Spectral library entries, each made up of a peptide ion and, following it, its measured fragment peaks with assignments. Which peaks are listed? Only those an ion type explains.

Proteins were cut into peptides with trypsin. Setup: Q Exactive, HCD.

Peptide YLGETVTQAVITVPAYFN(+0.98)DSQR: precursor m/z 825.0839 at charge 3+
175.119 / 47 y1, 197.129 / 79 internal VP, 249.160 / 107 a2, 277.155 / 62 b2, 390.211 / 59 y3, 505.237 / 63 y4, 549.746 / 210 y9^2, 620.262 / 41 y5, 767.333 / 94 y6, 892.445 / 51 b8,
930.391 / 129 y7, 945.470 / 54 b9-H2O, 963.480 / 175 b9, 1001.432 / 75 y8, 1044.540 / 50 b10-H2O, 1045.526 / 39 b10-NH3, 1062.550 / 132 b10, 1098.486 / 1000 y9, 1258.672 / 74 b12-H2O, 1298.600 / 62 y11
Posterior probability: 0.99

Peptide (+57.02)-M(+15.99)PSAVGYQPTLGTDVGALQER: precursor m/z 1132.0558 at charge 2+
175.119 / 60 y1, 302.117 / 55 b2, 389.149 / 61 b3, 396.186 / 61 b4-CH4SO, 432.225 / 55 y3, 442.175 / 142 b4-H2O, 460.185 / 240 b4, 495.256 / 113 b5-CH4SO, 531.259 / 80 a5, 545.305 / 47 y4,
559.254 / 396 b5, 616.270 / 135 b6, 673.363 / 132 y6, 751.344 / 70 a7, 772.437 / 123 y7, 779.339 / 107 b7, 843.397 / 104 b8-CH4SO, 887.457 / 54 y8, 907.395 / 159 b8, 988.504 / 48 y9,
1030.029 / 70 y20^2, 1045.528 / 264 y10, 1100.056 / 90 parent-CH4SO^2, 1158.611 / 86 y11, 1259.657 / 49 y12, 1356.713 / 1000 y13, 1467.751 / 105 y14-NH3, 1484.772 / 189 y14, 1647.836 / 120 y15, 1704.857 / 582 y16,
1803.925 / 151 y17, 1874.946 / 63 y18
Posterior probability: 0.90